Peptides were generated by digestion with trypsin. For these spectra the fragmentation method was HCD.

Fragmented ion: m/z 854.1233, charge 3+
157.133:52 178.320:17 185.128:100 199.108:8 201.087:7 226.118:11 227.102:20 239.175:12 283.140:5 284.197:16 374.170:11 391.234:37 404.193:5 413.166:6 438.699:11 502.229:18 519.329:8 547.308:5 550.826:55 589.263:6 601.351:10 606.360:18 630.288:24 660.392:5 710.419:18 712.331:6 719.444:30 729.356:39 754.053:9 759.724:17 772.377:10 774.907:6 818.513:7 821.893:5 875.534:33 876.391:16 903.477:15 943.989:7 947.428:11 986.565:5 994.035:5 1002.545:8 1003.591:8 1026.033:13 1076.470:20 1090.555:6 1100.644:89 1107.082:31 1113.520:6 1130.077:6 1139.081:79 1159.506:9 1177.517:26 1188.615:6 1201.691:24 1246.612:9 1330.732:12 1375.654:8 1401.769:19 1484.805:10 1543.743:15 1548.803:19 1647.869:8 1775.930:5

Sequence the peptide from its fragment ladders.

The precursor has m/z 854.1233 and charge 3+, which gives a neutral mass of 2559.348 Da.

The y ions, taken from the C-terminus, build up from water plus a proton (19.018):
y(n) 391.234: +372.216 = a stretch that the mass alone does not identify
y(n) 519.329: +128.095 = K
y(n) 606.360: +87.031 = S
y(n) 719.444: +113.084 = L/I
y(n) 818.513: +99.069 = V
y(n) 875.534: +57.021 = G
y(n) 1003.591: +128.057 = Q
y(n) 1100.644: +97.053 = P
y(n) 1201.691: +101.047 = T
y(n) 1330.732: +129.041 = E
y(n) 1401.769: +71.037 = A
y(n) 1548.803: +147.034 = M(+15.99)
y(n) 1647.869: +99.066 = V
y(n) 1775.930: +128.061 = Q
Intact peptide (MH+) less the final y ion: 784.43 = a stretch that the mass alone does not identify

The b series goes from the N-terminus, and its starting value is a proton (1.007):
b2 185.128: +184.121 = a gap consistent with A + L/I
b3 284.197: +99.069 = V

The complement of y 1775.930 lies 501.24 from b 284.197: a stretch that the mass alone does not identify

The steps fix [gap 184.121]V[gap 501.24]QVM(+15.99)AETPQGVLSK[gap 372.216], where a mass stands for residues that they leave open. Mass does not tell L from I, so L stands for either.

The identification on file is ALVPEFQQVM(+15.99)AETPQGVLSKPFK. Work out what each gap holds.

AL accounts for the 184.121 gap (calc. 184.121).
PEFQ accounts for the 501.24 gap (calc. 501.222).
PFK accounts for the 372.216 gap (calc. 372.216).
Its calculated mass is 2559.341 Da, and the precursor gives 2559.348.

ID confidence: confident
Peak assignments:
391.234: y3
519.329: y4
606.360: y5
719.444: y6
818.513: y7
875.534: y8
1003.591: y9
1100.644: y10
550.826: y10^2
1201.691: y11
601.351: y11^2
1330.732: y12
1401.769: y13
1548.803: y14
774.907: y14^2
1647.869: y15
1775.930: y16
1026.033: y18^2
1090.555: y19^2
1139.081: y20^2
759.724: y20^3
1188.615: y21^2
185.128: b2
284.197: b3
986.565: y9-NH3
1484.805: y14-CH4SO
943.989: y17-NH3^2
994.035: y18-CH4SO^2
1107.082: y20-CH4SO^2
1130.077: y20-H2O^2
157.133: a2
199.108: internal TP
201.087: internal AE
226.118: internal PQ
227.102: internal PE
283.140: internal PQG
374.170: internal PEF
404.193: internal FQQ
502.229: internal PEFQ
630.288: internal PEFQQ
729.356: internal PEFQQV